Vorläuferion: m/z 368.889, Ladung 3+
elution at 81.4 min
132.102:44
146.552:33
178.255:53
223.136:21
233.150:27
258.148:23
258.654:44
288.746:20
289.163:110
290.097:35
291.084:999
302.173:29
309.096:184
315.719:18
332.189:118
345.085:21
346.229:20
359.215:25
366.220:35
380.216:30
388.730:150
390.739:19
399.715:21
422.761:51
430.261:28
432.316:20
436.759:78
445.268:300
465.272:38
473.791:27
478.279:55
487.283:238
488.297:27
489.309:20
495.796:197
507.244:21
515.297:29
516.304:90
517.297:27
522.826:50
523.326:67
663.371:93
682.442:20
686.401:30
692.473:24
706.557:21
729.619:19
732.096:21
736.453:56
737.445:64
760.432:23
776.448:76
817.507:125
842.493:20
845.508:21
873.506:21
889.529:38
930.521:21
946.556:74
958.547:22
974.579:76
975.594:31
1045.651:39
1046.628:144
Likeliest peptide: DRRAFIITI (favoured, 80%); alternatively DRRAFIITL (outside chance, 15%)
Labelled peaks (top candidate):
- 132.102: y1
- 233.150: y2
- 346.229: y3
- 817.507: z7
- 380.216: b6(2+)
- 436.759: b7(2+)
- 487.283: b8(2+)
- 289.163: c2
- 445.268: c3
- 223.136: c3(2+)
- 516.304: c4
- 258.654: c4(2+)
- 663.371: c5
- 332.189: c5(2+)
- 776.448: c6
- 388.730: c6(2+)
- 889.529: c7
- 495.796: c8(2+)
- 478.279: b8-18(2+)
- 488.297: int RAFI

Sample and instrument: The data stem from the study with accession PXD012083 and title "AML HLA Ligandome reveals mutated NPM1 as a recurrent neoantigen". Sample source (organism): Homo sapiens. Cell lysis, HLA class I capture with W6/32 or HLA-DR capture with L243 on Protein A Sepharose, acetic acid elution, MWCO filtration, C18 StageTip desalting; nanoLC-MS/MS on in-house C18 columns, Orbitrap Elite (patients) or Fusion Lumos (cell lines). Sample details: clinical group: acute myeloid leukemia; extract: HLA-bound peptides (immunoprecipitation). The samples were not digested with a protease. Which fragmentation method? EThcD.